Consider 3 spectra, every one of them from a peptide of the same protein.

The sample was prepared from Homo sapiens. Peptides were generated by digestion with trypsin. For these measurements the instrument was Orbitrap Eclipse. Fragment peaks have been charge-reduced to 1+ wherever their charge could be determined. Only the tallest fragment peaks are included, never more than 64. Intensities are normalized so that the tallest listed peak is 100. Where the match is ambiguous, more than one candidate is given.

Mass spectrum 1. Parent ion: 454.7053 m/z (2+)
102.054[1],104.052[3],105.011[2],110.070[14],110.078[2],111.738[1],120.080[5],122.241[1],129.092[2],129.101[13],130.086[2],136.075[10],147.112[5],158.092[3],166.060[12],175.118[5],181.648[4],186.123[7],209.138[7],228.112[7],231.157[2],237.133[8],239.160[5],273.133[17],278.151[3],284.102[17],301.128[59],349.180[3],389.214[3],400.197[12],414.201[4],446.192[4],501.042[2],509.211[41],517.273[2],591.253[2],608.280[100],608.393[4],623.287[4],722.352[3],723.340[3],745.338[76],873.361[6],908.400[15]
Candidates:
1) YHVC(cam)SSR, probability 0.99
Peak labels: y1 at 175.118, y3 at 349.180, y4 at 509.211, y5 at 608.280, y6 at 745.338, b2 at 301.128, b3 at 400.197, y1-NH3 at 158.092, y5-NH3 at 591.253, a2 at 273.133, precursor-NH3^2 at 446.192, precursor at 908.400, int. HV-CO at 209.138, int. HV at 237.133, immonium H at 110.070, immonium Y at 136.075

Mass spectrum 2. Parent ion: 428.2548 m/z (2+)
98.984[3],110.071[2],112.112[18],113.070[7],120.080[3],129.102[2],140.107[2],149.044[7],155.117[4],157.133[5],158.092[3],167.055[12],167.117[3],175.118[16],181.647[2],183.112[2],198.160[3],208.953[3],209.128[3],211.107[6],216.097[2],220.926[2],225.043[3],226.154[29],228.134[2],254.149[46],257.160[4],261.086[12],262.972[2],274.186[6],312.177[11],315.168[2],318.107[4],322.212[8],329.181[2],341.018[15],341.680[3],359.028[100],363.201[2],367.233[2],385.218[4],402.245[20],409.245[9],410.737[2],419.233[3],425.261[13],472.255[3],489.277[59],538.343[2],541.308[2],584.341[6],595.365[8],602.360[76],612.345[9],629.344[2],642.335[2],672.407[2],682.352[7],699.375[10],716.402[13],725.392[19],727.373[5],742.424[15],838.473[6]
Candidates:
1) (+26)-LNLSQVR, probability 0.85
Peak labels: y1 at 175.118, y2 at 274.186, y3 at 402.245, y4 at 489.277, y5 at 602.360, y6 at 716.402, b1 at 140.107, b2 at 254.149, b3 at 367.233, y1-NH3 at 158.092, y2-NH3 at 257.160, y3-NH3 at 385.218, y4-NH3 at 472.255, y6-NH3 at 699.375, a1 at 112.112, a2 at 226.154, int. SQ at 216.097, int. NL at 228.134, int. NLS at 315.168, int. LSQ at 329.181

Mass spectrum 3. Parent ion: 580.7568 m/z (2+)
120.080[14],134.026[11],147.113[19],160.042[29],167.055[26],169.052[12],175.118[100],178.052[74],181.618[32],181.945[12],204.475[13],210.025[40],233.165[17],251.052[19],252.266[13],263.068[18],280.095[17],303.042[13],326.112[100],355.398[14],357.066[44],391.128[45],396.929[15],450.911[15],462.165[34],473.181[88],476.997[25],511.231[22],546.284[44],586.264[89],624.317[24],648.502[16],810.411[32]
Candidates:
1) M(ox)DQAIIFC(triox)R, probability 0.90
Peak labels: y1 at 175.118, y2 at 326.112, y3 at 473.181, y4 at 586.264, b2 at 263.068, b3 at 391.128, b4 at 462.165, immonium F at 120.080

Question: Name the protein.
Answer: ATP-dependent RNA helicase DDX1 (DDX1, Q92499).

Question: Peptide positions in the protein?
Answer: LNLSQVR (359-365), MDQAIIFCR (506-514), YHVCSSR (628-634).

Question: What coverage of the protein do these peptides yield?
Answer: 3% (23 of 740 residues).